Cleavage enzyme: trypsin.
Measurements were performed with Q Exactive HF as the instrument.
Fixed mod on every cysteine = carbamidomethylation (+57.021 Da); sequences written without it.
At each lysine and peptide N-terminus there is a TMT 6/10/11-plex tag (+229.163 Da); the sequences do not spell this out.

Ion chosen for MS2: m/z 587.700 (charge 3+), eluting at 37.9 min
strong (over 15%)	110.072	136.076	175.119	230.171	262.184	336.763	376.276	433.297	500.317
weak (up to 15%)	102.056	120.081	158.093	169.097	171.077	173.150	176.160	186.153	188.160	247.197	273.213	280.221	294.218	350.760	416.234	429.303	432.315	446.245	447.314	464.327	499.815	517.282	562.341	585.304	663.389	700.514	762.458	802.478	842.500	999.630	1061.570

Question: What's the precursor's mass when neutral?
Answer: 1760.078 Da, the result of (m/z minus 1.00728) times 3.

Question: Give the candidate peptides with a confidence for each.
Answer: KLPSDVTEGK [99%]

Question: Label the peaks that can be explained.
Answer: 102.056 Imm-E, 230.171 intact tag, 294.218 b1²⁺, 350.760 b2²⁺, 376.276 y1, 433.297 y2, 500.317 b5²⁺, 562.341 y3, 663.389 y4, 700.514 b2, 762.458 y5, 999.630 b5, 1061.570 y8

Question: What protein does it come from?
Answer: RNA-binding protein 28 (Rbm28, Q8CGC6), residues 316 to 325.

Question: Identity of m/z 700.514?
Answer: m/z 700.514, ion b2, the first 2 residues (KL), charge 1+.